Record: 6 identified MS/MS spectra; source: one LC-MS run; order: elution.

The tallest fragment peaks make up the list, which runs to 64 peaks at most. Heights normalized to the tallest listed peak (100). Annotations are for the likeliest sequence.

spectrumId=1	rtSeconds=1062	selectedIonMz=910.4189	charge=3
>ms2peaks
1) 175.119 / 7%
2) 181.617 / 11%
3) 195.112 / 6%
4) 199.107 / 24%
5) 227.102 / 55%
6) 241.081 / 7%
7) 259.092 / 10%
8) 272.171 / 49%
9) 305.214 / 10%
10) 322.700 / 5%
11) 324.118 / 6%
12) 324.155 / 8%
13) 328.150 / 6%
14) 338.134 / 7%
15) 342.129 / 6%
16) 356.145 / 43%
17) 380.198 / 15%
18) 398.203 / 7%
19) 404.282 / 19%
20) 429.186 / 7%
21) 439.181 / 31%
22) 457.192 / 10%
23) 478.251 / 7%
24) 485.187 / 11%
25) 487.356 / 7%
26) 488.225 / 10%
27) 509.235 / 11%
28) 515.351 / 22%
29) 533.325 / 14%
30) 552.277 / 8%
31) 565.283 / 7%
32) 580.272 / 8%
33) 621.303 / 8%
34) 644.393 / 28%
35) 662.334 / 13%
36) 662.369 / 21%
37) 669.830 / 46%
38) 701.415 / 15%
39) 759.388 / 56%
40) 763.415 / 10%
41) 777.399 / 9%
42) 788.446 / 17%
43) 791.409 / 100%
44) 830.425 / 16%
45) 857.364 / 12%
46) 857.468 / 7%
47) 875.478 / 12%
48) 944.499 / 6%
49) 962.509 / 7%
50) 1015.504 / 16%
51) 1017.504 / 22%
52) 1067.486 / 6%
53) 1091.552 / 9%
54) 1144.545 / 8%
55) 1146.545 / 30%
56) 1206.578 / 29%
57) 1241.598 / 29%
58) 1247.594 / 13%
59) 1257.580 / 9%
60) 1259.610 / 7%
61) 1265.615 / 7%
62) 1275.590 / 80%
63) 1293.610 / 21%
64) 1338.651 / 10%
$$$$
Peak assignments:
175.12: y1
195.11: int PP
199.11: int PE-CO
227.10: int PE
272.17: y2
305.21: whole tag
324.16: int PPE
380.20: y7-H3PO4 2+
429.19: y7 2+
478.25: y4-H3PO4
487.36: a2
509.24: int PPEGQ
515.35: b2
565.28: y5-H3PO4
580.27: int PPEGQA
621.30: y12-H3PO4 2+
644.39: b3
662.33: y6-H3PO4
669.83: y13-H3PO4 2+
701.42: b4
759.39: y7-H3PO4
788.45: b5
830.43: y8-H3PO4
857.36: y7
857.47: b6-H2O
875.48: b6
944.50: b7-H2O
962.51: b7
1015.50: y10-H3PO4
1091.55: b8
1144.55: y11-H3PO4
1206.58: b9
1241.60: y12-H3PO4
1265.62: a10
1275.59: b10-H2O
1293.61: b10
1338.65: y13-H3PO4
Suggested sequence: [+304.2071]-PLEGSSSEDSPPEGQAPPSHS[+79.9663]PR
ID confidence: firm

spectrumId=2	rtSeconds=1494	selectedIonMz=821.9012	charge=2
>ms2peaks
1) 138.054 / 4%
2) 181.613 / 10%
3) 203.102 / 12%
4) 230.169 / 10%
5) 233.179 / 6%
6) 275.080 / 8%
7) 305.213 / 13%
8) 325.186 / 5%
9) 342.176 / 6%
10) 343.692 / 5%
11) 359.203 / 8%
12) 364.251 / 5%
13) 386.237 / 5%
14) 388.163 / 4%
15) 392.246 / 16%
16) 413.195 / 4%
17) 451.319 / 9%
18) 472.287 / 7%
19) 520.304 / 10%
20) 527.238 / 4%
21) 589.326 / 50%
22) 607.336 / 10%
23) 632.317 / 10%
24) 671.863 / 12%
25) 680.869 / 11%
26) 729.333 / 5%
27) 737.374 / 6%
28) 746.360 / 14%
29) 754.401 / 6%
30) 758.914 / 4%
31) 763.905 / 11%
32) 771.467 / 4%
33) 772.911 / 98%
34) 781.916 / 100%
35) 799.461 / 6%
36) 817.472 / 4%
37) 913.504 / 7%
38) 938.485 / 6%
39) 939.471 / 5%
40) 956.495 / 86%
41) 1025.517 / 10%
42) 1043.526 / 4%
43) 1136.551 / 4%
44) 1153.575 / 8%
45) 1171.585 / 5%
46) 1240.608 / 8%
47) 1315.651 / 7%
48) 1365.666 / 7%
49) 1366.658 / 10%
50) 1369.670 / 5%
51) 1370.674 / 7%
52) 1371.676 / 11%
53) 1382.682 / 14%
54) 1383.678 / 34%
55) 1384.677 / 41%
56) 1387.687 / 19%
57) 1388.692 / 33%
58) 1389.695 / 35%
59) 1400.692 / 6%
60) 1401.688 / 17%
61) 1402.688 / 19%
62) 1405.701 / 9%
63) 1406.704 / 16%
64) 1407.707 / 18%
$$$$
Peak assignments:
203.10: y2
305.21: whole tag
325.19: int PIN
342.18: y3-NH3
359.20: y3
364.25: a1
388.16: int INC[+57.0215]
392.25: b1
472.29: y4
520.30: b2
589.33: b3-H3PO4
632.32: y5
671.86: b9-H3PO4 2+
729.33: y6-NH3
746.36: y6
754.40: int PINC[+57.0215]IR
772.91: prec-H3PO4 2+
799.46: b5-H3PO4
913.50: b6-H3PO4
938.49: y8-H2O
939.47: y8-NH3
956.50: y8
1025.52: y9-H3PO4
1153.58: y10-H3PO4
Suggested sequence: [+304.2071]-SQS[+79.9663]PINC[+57.0215]IRPS
ID confidence: firm

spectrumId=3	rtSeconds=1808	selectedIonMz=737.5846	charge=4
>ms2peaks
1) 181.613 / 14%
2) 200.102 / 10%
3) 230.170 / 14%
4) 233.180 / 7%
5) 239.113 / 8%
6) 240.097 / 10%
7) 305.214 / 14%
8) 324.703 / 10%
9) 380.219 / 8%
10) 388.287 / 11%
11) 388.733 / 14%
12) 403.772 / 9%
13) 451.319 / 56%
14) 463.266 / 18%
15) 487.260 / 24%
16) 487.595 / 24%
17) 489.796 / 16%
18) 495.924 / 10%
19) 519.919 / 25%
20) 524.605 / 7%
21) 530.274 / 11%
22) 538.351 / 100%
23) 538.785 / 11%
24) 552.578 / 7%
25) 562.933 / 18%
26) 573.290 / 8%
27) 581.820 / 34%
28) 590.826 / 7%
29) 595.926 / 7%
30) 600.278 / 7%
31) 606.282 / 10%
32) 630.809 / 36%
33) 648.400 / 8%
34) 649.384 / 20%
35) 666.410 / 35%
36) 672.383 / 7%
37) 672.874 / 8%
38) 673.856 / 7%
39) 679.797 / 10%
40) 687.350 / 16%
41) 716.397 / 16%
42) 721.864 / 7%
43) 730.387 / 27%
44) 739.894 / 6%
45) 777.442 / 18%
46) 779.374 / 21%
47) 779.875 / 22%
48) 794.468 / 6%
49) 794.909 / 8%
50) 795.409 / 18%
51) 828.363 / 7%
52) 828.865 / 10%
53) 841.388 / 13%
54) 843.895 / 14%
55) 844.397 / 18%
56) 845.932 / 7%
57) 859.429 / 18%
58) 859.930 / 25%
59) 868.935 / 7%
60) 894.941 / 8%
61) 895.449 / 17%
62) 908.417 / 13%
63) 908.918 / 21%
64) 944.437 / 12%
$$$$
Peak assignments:
305.21: whole tag
324.70: y3-H2O 2+
388.73: y4-H2O 2+
403.77: b2-H3PO4 2+
451.32: y1
489.80: b4-H3PO4 2+
530.27: b4-NH3 2+
538.35: y2
538.79: b4 2+
573.29: b5-H3PO4 2+
630.81: b6-H3PO4 2+
648.40: y3-H2O
649.38: y3-NH3
666.41: y3
679.80: b6 2+
687.35: b7-H3PO4 2+
777.44: y4-NH3
794.47: y4
828.36: b9-H3PO4 2+
828.87: b9-H3PO4 2+ 13C
Suggested sequence: [+304.2071]-S[+79.9663]K[+304.2071]GDS[+79.9663]DIS[+79.9663]DEEAAQQSK[+304.2071]
ID confidence: firm

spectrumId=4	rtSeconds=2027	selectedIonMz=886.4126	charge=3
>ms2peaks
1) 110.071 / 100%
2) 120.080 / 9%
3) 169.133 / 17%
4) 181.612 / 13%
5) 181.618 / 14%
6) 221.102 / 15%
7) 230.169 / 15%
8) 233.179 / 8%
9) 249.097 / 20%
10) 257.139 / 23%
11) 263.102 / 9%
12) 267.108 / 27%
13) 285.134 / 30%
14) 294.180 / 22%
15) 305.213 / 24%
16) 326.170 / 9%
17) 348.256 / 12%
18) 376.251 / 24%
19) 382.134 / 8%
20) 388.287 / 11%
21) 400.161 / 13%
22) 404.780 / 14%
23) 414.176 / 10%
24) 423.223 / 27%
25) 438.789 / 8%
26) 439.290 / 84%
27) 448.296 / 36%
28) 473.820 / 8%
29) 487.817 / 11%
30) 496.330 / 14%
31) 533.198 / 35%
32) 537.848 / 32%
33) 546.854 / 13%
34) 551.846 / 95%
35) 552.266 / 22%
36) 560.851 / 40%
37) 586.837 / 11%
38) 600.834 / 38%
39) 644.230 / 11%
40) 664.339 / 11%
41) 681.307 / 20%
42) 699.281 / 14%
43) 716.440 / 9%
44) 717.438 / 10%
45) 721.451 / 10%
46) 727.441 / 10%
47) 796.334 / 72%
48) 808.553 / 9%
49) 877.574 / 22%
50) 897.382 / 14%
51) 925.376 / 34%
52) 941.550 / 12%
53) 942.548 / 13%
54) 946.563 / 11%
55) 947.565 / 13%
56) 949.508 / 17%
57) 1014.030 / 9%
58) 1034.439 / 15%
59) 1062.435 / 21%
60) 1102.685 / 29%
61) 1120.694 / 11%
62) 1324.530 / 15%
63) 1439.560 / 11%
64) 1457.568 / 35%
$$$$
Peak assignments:
110.07: immonium H
120.08: immonium F
249.10: int EH-H2O
257.14: int HF-CO
263.10: int FD
267.11: int EH
285.13: int HF
294.18: int PPV
305.21: whole tag
326.17: int PVE
348.26: a1
376.25: b1
382.13: int DEH
400.16: int HFD
404.78: b2 2+
414.18: int EHF
423.22: int PPVE
439.29: b3-H3PO4 2+
487.82: b4-H3PO4 2+
533.20: y4
551.85: b5-H3PO4 2+
552.27: int PPVEE
600.83: b5 2+
644.23: y5-H2O
681.31: int PPVEEE
699.28: int PVEEED
808.55: b2
877.57: b3-H3PO4
949.51: b12-H3PO4 2+
1014.03: b13-H3PO4 2+
1102.69: b5-H3PO4
1439.56: y12-H2O
1457.57: y12
Suggested sequence: [+304.2071]-AK[+304.2071]S[+79.9663]PQPPVEEEDEHFDD
ID confidence: good

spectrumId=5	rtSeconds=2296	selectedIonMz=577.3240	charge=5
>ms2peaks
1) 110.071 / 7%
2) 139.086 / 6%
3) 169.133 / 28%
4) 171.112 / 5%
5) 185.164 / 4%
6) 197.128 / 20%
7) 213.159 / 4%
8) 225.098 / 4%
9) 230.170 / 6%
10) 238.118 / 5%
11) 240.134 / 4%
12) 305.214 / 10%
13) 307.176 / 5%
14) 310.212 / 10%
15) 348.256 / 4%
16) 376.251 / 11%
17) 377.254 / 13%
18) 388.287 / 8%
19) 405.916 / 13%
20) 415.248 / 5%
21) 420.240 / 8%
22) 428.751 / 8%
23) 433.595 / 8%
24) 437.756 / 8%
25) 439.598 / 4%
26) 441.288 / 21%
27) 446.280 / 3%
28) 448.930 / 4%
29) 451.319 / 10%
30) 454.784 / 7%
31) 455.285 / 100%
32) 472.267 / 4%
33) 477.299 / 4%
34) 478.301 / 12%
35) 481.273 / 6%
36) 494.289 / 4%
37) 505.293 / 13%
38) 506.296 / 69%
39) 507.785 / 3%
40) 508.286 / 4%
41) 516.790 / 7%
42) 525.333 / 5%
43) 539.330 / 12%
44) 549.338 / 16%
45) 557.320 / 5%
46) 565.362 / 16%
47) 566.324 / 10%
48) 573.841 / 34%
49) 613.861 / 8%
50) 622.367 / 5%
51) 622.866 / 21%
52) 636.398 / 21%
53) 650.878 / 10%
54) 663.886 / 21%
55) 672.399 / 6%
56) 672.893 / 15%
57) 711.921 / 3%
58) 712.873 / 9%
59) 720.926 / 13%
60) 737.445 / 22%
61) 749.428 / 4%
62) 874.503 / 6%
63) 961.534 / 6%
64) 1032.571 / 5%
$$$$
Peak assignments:
110.07: immonium H
169.13: int PV-CO
171.11: int VA
185.16: int VI-CO
197.13: int PV
213.16: int VI
225.10: int SH
305.21: whole tag
310.21: int PVI
420.24: b1
428.75: y5-H2O 2+
437.76: y5 2+
446.28: b3-H2O 2+
451.32: y1
455.29: b3 2+
472.27: y6-H2O 2+
481.27: y6 2+
507.79: y7-H2O 2+
508.29: y7-H2O 2+ 13C
516.79: y7 2+
539.33: b5 2+
557.32: y8-H2O 2+
565.36: y2
566.32: y8 2+
573.84: b6-H3PO4 2+
613.86: y9-H2O 2+
622.37: b7-H3PO4 2+
622.87: y9 2+
636.40: y3
663.89: y10-NH3 2+
672.40: y10 2+
672.89: b8-H3PO4 2+
711.92: y11-H2O 2+
712.87: b8-H2O 2+
720.93: y11 2+
737.45: y4
874.50: y5
961.53: y6
1032.57: y7
Suggested sequence: [+304.2071]-DGK[+304.2071]PAS[+79.9663]PTPVIVASHTANK[+304.2071]
ID confidence: firm

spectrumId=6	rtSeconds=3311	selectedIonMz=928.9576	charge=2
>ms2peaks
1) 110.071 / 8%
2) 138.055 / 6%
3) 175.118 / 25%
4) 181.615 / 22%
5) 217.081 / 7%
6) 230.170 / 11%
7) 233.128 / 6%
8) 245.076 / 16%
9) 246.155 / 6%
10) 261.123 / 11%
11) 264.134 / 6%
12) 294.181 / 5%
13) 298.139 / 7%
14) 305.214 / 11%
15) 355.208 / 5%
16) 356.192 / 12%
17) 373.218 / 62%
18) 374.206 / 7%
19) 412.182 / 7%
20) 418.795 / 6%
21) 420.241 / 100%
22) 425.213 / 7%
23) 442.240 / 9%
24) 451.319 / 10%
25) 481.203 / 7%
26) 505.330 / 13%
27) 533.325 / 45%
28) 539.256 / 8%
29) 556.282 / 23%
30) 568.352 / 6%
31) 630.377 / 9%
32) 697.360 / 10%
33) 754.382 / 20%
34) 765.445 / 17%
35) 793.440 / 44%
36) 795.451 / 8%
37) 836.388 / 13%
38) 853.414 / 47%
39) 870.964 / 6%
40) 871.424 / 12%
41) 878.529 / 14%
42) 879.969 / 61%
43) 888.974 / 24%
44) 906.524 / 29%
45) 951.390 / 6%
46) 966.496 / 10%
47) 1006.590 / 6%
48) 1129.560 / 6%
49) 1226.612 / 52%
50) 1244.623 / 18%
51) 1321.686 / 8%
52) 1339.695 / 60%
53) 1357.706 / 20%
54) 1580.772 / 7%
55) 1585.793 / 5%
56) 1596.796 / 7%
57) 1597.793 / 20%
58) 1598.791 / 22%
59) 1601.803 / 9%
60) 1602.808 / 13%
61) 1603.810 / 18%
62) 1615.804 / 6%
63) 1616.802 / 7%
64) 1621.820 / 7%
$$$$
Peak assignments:
175.12: y1
233.13: int PY-CO
261.12: int PY
298.14: int PAE
305.21: whole tag
355.21: y3-H2O
356.19: y3-NH3
373.22: y3
374.21: int LPY
412.18: int PAEN
420.24: b1
442.24: y4-H3PO4
505.33: a2
533.33: b2
556.28: y5-H3PO4
630.38: b3
765.45: a4
793.44: b4
853.41: y8-H3PO4
878.53: a5
879.97: prec-H3PO4 2+
906.52: b5
951.39: y8
966.50: y9-H3PO4
1129.56: y10-H3PO4
1226.61: y11-H3PO4
1339.70: y12-H3PO4
Suggested sequence: [+304.2071]-DLPYIPAENS[+79.9663]PTR
ID confidence: firm

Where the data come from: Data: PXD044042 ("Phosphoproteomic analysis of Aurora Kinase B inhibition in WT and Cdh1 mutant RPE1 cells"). Species of origin: Homo sapiens. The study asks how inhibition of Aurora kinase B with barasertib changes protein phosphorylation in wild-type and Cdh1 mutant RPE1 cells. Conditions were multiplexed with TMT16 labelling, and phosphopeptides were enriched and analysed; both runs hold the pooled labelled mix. Sample conditions: strain: RPE1; material: cells; tmt mix: wild type and Cdh1 mutant, barasertib and untreated. The proteins had been digested by trypsin. Instrument: Orbitrap Eclipse (fragmentation by HCD).